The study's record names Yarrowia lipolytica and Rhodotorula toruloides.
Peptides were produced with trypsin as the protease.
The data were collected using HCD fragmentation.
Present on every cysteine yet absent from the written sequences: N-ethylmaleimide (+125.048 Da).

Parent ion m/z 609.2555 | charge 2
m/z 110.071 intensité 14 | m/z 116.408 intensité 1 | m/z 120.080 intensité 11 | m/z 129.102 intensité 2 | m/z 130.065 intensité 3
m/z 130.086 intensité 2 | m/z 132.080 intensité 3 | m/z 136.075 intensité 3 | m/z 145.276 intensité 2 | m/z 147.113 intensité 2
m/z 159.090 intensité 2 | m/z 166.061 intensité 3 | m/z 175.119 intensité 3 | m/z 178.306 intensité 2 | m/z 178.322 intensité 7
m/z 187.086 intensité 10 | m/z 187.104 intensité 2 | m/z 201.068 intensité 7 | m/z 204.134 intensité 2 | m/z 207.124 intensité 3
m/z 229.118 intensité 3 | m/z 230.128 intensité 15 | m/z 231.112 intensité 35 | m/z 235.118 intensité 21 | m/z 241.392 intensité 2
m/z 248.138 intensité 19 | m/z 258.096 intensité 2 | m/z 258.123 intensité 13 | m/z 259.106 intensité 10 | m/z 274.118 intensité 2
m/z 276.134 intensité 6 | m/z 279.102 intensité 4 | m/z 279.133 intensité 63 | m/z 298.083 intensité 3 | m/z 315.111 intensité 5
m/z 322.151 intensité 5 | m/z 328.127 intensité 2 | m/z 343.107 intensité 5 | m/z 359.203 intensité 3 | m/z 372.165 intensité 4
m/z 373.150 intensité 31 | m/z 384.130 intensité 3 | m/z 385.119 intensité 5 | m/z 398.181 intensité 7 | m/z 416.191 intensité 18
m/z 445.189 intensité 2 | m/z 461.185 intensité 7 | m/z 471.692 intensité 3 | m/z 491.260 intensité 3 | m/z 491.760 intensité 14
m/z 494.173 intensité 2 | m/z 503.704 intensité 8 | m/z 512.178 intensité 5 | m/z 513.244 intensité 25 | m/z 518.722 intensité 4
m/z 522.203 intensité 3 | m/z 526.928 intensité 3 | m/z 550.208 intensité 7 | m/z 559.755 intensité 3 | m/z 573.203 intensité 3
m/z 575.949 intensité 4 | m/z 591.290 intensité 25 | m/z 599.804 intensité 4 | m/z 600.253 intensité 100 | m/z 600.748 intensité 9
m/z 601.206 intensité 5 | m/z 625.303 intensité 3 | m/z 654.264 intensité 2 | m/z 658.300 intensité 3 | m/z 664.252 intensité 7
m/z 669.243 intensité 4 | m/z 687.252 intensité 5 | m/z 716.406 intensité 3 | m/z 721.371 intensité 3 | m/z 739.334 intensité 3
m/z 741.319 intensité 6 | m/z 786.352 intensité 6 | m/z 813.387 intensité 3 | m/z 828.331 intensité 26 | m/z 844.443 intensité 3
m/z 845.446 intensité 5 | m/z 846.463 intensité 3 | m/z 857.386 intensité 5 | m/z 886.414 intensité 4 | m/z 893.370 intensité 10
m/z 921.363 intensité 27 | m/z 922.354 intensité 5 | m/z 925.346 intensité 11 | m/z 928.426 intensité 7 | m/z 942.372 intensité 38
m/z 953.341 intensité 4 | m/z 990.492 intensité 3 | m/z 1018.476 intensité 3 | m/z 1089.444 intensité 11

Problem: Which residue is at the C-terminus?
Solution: Tyrosine, symbol Y.

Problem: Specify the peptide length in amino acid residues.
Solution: 9 residues in total.

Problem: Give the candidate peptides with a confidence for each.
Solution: QFNCSPHPY
Reliability: 99%
Close rivals: none

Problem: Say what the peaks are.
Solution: [(600.253, "prec-H2O^2"), (279.133, "y2"), (942.372, "y7"), (373.150, "b3-NH3"), (921.363, "b7-H2O"), (828.331, "y6"), (513.244, "y4"), (235.118, "internal PH"), (248.138, "a2"), (416.191, "y3"), (110.071, "imm H"), (258.123, "b2-H2O"), (120.080, "imm F"), (925.346, "y7-NH3"), (1089.444, "y8"), (259.106, "b2-NH3"), (398.181, "y3-H2O"), (461.185, "b7-H2O^2"), (550.208, "internal CSPH"), (276.134, "b2"), (322.151, "internal SPH"), (601.206, "b4-NH3"), (687.252, "b5-H2O"), (315.111, "internal NC-CO"), (922.354, "b7-NH3"), (343.107, "internal NC"), (372.165, "b3-H2O"), (518.722, "b8^2"), (207.124, "internal PH-CO"), (136.075, "imm Y"), (471.692, "y7^2")]

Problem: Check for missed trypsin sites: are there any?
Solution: Zero missed sites.